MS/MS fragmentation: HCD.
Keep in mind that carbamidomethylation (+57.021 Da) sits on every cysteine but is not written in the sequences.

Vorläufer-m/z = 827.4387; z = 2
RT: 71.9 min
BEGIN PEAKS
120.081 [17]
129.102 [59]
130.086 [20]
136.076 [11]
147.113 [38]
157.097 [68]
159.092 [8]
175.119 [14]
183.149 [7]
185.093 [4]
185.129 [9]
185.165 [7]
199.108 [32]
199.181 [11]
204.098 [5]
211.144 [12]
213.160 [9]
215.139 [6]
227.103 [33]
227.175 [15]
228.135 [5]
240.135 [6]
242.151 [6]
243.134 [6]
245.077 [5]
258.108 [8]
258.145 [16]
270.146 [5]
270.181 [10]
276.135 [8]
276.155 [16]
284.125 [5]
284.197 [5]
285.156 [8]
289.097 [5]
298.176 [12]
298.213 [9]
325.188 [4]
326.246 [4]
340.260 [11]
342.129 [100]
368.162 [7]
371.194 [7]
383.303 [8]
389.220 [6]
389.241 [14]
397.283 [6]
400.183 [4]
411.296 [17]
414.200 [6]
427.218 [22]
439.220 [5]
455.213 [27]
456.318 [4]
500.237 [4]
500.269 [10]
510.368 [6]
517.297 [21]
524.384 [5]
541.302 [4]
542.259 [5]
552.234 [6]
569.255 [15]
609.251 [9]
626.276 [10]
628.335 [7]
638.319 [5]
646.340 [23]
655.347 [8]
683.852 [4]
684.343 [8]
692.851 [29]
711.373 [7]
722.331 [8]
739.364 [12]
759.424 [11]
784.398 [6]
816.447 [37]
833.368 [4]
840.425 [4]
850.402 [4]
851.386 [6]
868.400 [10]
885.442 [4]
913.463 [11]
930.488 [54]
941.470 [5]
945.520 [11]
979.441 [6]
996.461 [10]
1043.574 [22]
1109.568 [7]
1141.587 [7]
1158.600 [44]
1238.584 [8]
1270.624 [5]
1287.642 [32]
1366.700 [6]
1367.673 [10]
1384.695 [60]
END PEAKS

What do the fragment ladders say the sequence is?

Neutral mass 1652.863 Da (precursor m/z 827.4387, 2+).

y fragments, read from the C-terminus, starting with one water and one proton (19.018):
y1 147.113: +128.095 = K
y2 276.155: +129.042 = E
y3 389.241: +113.086 = L/I
y4 517.297: +128.056 = Q
y5 646.340: +129.043 = E
y6 759.424: +113.084 = L/I
y7 816.447: +57.023 = G
y8 930.488: +114.041 = N
y9 1043.574: +113.086 = L/I
y10 1158.600: +115.026 = D
y11 1287.642: +129.042 = E
y12 1384.695: +97.053 = P
From the final y ion to the full peptide (MH+): 269.18 = maybe L/I + R; order not shown

We read the b series from the N-terminus, starting from a proton (1.007):
b? 157.097: +156.090 = maybe R, or G + V; order not shown
b? 270.181: +113.084 = L/I

Putting the steps together: [156.090 Da]LPEDLNGLEQLEK. This is not a full sequence. Read L as L or I.

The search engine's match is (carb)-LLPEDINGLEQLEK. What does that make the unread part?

156.090: (carb)-L, 156.090 by calculation
Peptide mass: 1652.862 Da (calculated).

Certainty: 99%
Fragment matches: 342.129: int. PED, 157.097: b1, 1384.695: y12, 129.102: a1, 930.488: y8, 1158.600: y10, 147.113: y1, 816.447: y7, 227.103: int. PE, 199.108: int. PE-28, 1287.642: y11, 692.851: y12(2+), 455.213: int. LPED, 646.340: y5, 1043.574: y9, 517.297: y4, 130.086: y1-17, 276.155: y2, 258.145: y2-18, 569.255: int. PEDIN, 389.241: y3, 211.144: int. LP, 759.424: y6, 913.463: y8-17, 500.269: y4-17, 1367.673: y12-17, 626.276: int. PEDING, 270.181: b2, 258.108: int. EQ, 684.343: y12-17(2+), 285.156: int. ING, 371.194: int. LEQ, 183.149: int. LP-28, 628.335: y5-18, 242.151: int. QL, 215.139: int. LE-28, 414.200: int. NGLE, 243.134: int. LE, 245.077: int. ED, 228.135: int. IN, 1270.624: y11-17, 400.183: int. DING, 683.852: y12-18(2+), 500.237: int. EQLE